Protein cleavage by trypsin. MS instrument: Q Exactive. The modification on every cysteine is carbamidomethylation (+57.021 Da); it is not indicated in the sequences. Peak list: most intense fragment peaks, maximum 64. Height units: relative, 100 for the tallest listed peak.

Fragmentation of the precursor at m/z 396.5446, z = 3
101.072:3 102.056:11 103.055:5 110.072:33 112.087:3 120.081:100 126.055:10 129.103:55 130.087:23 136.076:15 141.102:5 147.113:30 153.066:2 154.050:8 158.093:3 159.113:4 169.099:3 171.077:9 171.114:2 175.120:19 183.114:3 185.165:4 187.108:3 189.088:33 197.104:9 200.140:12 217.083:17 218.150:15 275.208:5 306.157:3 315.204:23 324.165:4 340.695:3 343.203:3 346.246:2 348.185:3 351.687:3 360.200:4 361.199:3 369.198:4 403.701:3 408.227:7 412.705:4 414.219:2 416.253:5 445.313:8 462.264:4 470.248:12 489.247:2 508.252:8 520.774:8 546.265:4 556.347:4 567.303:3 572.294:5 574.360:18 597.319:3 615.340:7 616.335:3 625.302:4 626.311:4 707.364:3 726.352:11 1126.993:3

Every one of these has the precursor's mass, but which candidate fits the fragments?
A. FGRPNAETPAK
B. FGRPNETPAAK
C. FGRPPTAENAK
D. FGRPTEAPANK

A, namely FGRPNAETPAK.

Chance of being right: 99%
Peak assignments: 102.056: immonium E, 112.087: immonium R-NH3, 120.081: immonium F, 129.103: y1-H2O, 130.087: y1-NH3, 147.113: y1, 200.140: y2-H2O, 218.150: y2, 315.204: y3, 361.199: b3, 414.219: y8 2+, 416.253: y4, 520.774: y10 2+, 572.294: b5, 616.335: y6, 626.311: b6-NH3